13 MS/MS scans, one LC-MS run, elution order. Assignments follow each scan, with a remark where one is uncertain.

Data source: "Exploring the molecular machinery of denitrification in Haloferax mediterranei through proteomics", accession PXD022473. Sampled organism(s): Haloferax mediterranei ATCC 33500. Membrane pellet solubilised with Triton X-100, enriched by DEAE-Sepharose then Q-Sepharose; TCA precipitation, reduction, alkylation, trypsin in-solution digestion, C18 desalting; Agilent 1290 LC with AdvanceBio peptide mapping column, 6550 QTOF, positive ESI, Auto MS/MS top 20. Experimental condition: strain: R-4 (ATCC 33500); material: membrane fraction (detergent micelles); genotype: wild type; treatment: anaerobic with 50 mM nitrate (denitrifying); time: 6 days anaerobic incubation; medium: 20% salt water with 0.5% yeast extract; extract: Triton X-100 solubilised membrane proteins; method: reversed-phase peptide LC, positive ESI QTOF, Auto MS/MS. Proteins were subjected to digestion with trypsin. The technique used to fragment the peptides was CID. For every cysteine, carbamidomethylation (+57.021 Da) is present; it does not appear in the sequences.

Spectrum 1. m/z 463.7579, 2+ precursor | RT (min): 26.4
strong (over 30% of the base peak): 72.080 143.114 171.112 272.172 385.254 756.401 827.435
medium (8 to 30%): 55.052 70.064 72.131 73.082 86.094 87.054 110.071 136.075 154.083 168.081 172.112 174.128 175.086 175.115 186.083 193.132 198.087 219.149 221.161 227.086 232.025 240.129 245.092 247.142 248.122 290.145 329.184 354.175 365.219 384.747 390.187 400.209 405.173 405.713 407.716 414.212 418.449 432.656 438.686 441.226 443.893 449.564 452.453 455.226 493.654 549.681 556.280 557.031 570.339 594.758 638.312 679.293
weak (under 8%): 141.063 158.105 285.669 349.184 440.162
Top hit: VAGENAIPR (prob. 99%)
Interpreted peaks: 72.080 -> immonium V, 171.112 -> b2, 756.401 -> y7, 827.435 -> y8, 385.254 -> y3, 272.172 -> y2, 570.339 -> y5, 405.713 -> y8-NH3 2+, 87.054 -> immonium N, 73.082 -> immonium V isotope, 638.312 -> b7-NH3, 86.094 -> immonium L/I, 175.115 -> y1, 70.064 -> immonium P, 285.669 -> y5 2+

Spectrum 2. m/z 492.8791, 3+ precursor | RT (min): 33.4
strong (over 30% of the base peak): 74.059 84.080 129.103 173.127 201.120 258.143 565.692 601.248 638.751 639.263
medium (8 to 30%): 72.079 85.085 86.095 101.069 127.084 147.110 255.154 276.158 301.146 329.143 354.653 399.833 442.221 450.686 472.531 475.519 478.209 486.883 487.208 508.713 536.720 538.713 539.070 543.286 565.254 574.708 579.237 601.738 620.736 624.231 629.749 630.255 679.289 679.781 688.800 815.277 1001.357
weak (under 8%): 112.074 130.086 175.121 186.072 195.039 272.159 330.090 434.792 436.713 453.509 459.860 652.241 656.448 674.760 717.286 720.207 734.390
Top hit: unknown

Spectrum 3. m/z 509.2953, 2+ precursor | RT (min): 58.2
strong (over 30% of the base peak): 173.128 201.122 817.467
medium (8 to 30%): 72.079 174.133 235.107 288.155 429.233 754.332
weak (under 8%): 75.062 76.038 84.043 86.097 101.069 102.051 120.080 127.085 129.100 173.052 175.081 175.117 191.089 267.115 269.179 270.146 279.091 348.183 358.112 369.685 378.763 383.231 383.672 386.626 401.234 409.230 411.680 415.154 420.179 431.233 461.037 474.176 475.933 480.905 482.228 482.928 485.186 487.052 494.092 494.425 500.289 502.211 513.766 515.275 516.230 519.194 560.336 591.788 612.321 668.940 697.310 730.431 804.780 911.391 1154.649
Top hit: not identified

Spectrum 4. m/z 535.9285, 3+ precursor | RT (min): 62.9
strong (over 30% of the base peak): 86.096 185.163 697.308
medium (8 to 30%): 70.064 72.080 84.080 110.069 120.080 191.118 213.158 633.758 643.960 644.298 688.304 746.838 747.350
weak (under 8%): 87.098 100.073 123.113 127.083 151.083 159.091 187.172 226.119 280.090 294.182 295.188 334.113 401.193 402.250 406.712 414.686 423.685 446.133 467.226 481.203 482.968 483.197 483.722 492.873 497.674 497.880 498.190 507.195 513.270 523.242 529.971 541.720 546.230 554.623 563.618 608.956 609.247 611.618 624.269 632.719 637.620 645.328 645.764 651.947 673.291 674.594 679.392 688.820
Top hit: unassigned

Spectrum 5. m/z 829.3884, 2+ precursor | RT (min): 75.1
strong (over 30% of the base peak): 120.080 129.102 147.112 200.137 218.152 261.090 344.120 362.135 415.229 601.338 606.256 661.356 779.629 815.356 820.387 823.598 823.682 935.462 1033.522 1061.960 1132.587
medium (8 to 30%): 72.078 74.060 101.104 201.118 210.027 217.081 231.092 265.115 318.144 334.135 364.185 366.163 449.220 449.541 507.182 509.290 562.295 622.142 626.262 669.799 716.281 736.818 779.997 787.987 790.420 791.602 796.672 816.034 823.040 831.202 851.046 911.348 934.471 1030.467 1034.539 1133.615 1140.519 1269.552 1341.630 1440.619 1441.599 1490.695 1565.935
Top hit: not identified

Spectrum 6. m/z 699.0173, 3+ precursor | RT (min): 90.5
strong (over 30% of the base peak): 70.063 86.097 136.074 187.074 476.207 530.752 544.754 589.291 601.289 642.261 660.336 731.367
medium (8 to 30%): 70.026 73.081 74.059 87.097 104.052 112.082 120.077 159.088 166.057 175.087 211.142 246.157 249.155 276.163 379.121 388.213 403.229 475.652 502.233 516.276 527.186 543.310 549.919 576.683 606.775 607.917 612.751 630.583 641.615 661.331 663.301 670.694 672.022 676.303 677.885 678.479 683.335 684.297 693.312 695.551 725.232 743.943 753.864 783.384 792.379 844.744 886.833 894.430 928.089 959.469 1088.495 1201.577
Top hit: N(+0.98)AFRPGTVDELYAALDDAR (prob. 90%)
Interpreted peaks: 136.074 -> immonium Y, 731.367 -> y7, 86.097 -> immonium L/I, 476.207 -> y4, 589.291 -> y5, 70.063 -> immonium P, 601.289 -> b11 2+, 544.754 -> b10 2+, 660.336 -> y6, 187.074 -> b2, 1088.495 -> b10, 894.430 -> y8, 1201.577 -> b11, 246.157 -> y2, 753.864 -> b14 2+, 959.469 -> b9, 74.059 -> immonium T

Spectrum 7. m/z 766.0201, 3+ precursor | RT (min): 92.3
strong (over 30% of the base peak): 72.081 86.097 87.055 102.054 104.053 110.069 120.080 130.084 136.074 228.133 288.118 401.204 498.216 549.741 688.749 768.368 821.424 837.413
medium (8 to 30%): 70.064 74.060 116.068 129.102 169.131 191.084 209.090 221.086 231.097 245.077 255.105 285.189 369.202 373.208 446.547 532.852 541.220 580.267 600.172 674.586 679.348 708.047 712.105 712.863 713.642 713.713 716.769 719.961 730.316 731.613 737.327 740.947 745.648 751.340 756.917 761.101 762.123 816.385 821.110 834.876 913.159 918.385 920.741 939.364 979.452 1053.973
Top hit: TEGINIGYMAFNM(+15.99)ASVEEFR picked at isotope +1 (prob. 60%) or TEGINIGYMAFN(+0.98)M(+15.99)ASVEEFR (prob. 5%)
The extra dalton could be deamidation or an isotope peak.
Interpreted peaks (top candidate): 120.080 -> immonium F, 72.081 -> immonium V, 86.097 -> immonium L/I, 136.074 -> immonium Y, 837.413 -> y7, 104.053 -> immonium M, 102.054 -> immonium E, 288.118 -> b3, 498.216 -> b5-NH3, 549.741 -> y9 2+, 87.055 -> immonium N, 401.204 -> b4, 373.208 -> a4, 231.097 -> b2, 74.060 -> a1, 979.452 -> b9, 679.348 -> y5, 580.267 -> y4

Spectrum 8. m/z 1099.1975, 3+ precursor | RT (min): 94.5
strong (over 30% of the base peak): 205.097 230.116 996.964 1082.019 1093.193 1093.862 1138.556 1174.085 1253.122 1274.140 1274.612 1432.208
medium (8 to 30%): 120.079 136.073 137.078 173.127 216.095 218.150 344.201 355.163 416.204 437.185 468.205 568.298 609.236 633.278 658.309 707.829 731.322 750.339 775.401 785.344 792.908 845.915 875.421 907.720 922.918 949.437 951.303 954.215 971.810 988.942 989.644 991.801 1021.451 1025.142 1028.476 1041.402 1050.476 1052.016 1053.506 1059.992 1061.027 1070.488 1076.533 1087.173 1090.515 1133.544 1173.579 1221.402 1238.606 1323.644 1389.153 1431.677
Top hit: unassigned

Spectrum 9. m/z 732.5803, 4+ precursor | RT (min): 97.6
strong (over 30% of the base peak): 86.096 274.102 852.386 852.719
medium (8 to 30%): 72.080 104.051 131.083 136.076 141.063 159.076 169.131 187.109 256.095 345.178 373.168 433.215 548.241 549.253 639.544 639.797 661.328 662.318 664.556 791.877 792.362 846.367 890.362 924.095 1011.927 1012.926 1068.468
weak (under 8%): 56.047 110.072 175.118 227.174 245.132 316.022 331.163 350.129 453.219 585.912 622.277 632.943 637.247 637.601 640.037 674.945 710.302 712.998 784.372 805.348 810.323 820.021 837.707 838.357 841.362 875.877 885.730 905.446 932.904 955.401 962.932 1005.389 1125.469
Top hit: ASDVPSVNTDADRPEWMLLMLDSNGR and a calcium ion in place of two protons (+37.947 Da), position not fixed by the fragments (prob. 40%)
Interpreted peaks: 86.096 -> immonium L/I, 852.719 -> y22 3+ isotope, 274.102 -> b3, 852.386 -> y22 3+, 187.109 -> int. SV, 548.241 -> y5, 792.362 -> y7, 104.051 -> immonium M, 131.083 -> a2, 373.168 -> b4, 72.080 -> immonium V, 661.328 -> y6, 159.076 -> b2, 345.178 -> a4, 433.215 -> y4, 256.095 -> b3-H2O, 1068.468 -> b19 2+, 1011.927 -> b18 2+, 955.401 -> b17 2+, 175.118 -> y1, 1125.469 -> b20-NH3 2+, 331.163 -> y6 2+, 245.132 -> int. ML, 820.021 -> y21 3+, 227.174 -> int. LL, 905.446 -> y8

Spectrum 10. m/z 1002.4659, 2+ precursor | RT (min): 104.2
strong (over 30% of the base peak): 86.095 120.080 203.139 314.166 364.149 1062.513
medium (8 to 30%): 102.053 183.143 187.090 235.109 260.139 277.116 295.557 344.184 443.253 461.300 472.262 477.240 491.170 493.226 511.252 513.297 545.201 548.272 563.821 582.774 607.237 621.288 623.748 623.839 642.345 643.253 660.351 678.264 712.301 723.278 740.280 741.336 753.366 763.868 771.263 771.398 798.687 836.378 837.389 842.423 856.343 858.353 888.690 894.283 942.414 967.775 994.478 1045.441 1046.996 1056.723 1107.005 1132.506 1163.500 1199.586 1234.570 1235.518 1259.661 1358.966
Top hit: AQSLLEEAGYGDGFSFELA (prob. 80%)
Interpreted peaks: 203.139 -> y2, 120.080 -> immonium F, 1062.513 -> b10, 364.149 -> int. SFE, 314.166 -> y3-H2O, 86.095 -> immonium L/I, 548.272 -> y5-H2O, 642.345 -> b6, 942.414 -> y9, 443.253 -> int. SLLE, 1234.570 -> b12, 771.398 -> b7, 842.423 -> b8, 513.297 -> b5, 753.366 -> b7-H2O

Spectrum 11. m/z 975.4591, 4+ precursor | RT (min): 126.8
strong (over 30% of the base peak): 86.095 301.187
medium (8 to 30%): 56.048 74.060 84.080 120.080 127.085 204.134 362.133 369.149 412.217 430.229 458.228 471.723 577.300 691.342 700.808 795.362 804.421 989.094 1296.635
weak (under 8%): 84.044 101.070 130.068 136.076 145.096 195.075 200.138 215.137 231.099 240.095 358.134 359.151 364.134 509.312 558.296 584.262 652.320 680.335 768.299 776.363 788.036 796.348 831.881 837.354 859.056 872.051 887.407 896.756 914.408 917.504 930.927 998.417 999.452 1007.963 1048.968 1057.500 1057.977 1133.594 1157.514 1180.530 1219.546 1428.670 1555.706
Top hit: unassigned

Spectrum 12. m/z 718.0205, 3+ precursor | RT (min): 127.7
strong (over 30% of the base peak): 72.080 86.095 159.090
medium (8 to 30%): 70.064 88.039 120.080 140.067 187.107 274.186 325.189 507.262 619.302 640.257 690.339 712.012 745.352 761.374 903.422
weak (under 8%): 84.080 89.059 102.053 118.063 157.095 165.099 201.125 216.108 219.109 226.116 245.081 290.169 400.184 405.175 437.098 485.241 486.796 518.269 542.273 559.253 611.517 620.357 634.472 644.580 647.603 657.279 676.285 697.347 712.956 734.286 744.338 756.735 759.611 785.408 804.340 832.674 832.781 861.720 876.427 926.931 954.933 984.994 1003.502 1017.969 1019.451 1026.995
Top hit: not identified

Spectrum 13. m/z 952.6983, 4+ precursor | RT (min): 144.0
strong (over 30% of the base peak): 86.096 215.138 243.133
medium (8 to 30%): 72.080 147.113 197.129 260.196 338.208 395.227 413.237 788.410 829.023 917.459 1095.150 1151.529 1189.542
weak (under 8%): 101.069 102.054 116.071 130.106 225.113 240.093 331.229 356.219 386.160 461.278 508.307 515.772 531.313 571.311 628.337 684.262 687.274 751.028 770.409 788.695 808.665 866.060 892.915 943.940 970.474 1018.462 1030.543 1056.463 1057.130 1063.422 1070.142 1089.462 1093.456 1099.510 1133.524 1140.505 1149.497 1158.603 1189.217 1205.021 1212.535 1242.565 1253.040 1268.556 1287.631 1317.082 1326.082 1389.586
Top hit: ELLGLDDIDDILGQIDEAAEMNVEQLEQEAEAIK plus a calcium ion in place of two protons (+37.947 Da), site not determined (prob. 40%)
Interpreted peaks: 86.096 -> immonium L/I, 215.138 -> a2, 243.133 -> b2, 147.113 -> y1, 917.459 -> y8, 72.080 -> immonium V, 395.227 -> b4-H2O, 338.208 -> b3-H2O, 260.196 -> y2, 788.410 -> y7, 413.237 -> b4, 102.054 -> a1, 1030.543 -> y9, 1149.497 -> y20 2+, 356.219 -> b3, 331.229 -> y3, 101.069 -> immonium Q, 1158.603 -> y10, 508.307 -> b5-H2O, 1205.021 -> y21-NH3 2+, 770.409 -> y7-H2O, 1099.510 -> b10, 531.313 -> y5, 515.772 -> y9 2+, 1287.631 -> y11, 1140.505 -> y20-H2O 2+